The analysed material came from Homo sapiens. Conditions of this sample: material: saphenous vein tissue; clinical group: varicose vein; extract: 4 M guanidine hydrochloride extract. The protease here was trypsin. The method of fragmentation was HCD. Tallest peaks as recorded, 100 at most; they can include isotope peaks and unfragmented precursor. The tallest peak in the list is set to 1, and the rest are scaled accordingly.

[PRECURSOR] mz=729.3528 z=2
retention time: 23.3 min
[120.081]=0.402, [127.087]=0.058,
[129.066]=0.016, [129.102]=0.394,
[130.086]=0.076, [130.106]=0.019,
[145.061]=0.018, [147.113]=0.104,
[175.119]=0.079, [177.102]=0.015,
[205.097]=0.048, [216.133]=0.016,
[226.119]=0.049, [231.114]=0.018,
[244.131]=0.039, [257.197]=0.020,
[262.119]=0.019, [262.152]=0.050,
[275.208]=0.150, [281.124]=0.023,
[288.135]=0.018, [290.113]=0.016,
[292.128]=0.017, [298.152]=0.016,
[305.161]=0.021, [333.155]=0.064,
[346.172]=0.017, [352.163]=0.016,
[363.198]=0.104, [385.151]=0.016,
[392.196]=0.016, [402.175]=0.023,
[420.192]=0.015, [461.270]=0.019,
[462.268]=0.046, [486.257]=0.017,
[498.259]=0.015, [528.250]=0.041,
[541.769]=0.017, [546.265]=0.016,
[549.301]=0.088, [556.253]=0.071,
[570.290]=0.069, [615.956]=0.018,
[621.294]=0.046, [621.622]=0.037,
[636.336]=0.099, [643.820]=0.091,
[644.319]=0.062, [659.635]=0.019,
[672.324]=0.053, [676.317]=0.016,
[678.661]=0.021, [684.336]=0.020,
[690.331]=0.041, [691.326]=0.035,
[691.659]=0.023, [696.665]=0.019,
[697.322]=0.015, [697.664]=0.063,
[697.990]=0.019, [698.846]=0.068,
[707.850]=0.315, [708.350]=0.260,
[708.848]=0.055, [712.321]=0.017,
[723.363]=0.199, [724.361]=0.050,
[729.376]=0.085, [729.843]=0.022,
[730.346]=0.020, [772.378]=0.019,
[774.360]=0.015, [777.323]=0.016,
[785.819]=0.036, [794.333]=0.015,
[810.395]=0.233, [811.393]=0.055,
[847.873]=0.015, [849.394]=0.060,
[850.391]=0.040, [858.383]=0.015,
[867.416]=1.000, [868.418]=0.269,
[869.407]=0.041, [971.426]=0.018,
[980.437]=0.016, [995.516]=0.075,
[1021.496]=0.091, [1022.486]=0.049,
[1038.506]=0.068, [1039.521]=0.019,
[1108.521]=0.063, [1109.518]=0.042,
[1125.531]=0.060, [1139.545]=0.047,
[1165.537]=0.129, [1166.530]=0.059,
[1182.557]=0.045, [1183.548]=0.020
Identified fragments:
imm F	120.081
b2	129.066
int(GS)	145.061
y1	175.119
int(GF-CO)	177.102
int(GF)	205.097
int(GFG)	262.119
y2	262.152
int(FGS)	292.128
a4	305.161
b4	333.155
y3-NH3	346.172
y3	363.198
b5-H2O	402.175
b5	420.192
y4	462.268
y5	549.301
y6	636.336
y7	723.363
y7 iso1	724.361
y8	810.395
y8 iso1	811.393
y9	867.416
y9 iso1	868.418
y10-NH3	1021.496
y10	1038.506
y11-NH3	1108.521
y11-NH3 iso1	1109.518
y12-NH3	1165.537
y12	1182.557
Interpretation: AGFGSK(+43.01)GSSSSVTSR, 85%; else (+43.01)-AGFGSKGSSSSVTSR, 15%
Modified residues: carbamylation on K6
Chemical formula: C58H96N20O24
Calculated mass: 1456.6906 Da
Mass error: +0.3 ppm
Species: Homo sapiens
Observed mass: 1456.691 Da
Residues the ladder does not order: A1-G2